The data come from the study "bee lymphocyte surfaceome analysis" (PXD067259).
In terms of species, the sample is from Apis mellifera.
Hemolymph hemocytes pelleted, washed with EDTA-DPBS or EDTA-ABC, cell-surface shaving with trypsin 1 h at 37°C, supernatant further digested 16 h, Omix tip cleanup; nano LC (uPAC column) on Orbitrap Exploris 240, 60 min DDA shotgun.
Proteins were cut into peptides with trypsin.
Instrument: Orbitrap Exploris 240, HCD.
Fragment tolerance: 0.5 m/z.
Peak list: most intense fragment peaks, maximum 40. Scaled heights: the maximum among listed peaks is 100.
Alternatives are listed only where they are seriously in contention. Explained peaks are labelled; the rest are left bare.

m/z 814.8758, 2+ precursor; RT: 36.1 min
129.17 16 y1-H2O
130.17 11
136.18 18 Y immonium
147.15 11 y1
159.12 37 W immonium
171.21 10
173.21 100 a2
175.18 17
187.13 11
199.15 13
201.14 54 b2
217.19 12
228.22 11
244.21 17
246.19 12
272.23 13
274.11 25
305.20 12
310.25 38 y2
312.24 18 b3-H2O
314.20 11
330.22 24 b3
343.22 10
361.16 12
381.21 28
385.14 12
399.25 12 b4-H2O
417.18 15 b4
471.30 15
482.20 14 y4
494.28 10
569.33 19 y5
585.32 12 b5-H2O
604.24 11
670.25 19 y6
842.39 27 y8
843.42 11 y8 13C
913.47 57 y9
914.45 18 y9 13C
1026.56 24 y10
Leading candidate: SLESWIAGDTSGDYK
Estimated confidence: secure, 99%
Modified residues: none
Precursor mass error: +0.3 ppm
Matched intensity: 67%
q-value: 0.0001
From protein: Annexin (LOC412487, A0A7M7L4W3)
Location: 301-315
Protein's organism: Apis mellifera